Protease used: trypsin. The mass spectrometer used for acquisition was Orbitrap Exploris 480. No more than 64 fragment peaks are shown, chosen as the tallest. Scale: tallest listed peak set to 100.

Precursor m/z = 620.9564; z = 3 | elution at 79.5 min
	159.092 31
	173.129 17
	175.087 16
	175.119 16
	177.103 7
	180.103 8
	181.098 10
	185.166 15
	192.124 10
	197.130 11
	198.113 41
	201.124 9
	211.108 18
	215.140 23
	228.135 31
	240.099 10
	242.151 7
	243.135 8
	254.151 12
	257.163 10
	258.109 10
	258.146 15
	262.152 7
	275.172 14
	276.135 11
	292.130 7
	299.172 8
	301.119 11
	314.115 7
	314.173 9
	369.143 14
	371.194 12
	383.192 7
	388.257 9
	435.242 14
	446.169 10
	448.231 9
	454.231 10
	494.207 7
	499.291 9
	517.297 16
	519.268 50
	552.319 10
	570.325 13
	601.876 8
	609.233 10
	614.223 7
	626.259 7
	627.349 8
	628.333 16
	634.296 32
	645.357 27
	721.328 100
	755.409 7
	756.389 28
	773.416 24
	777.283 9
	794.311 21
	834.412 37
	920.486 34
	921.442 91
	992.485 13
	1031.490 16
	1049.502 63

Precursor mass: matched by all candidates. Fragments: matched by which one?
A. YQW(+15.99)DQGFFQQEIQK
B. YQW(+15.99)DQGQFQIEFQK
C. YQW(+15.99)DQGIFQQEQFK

YQW(+15.99)DQGFFQQEIQK, listed as A. Count of matched b and y ions: 10 for A, 5 for B and 4 for C.

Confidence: 90%
Peak annotations:
159.092  W immonium
257.163  y2-H2O
258.146  y2-NH3
275.172  y2
292.130  b2
371.194  int QEI
388.257  y3
446.169  int QW(+15.99)D
494.207  b3
499.291  y4-H2O
517.297  y4
609.233  b4
627.349  y5-H2O
628.333  y5-NH3
645.357  y5
755.409  y6-H2O
756.389  y6-NH3
773.416  y6
777.283  b6-NH3
794.311  b6
920.486  y7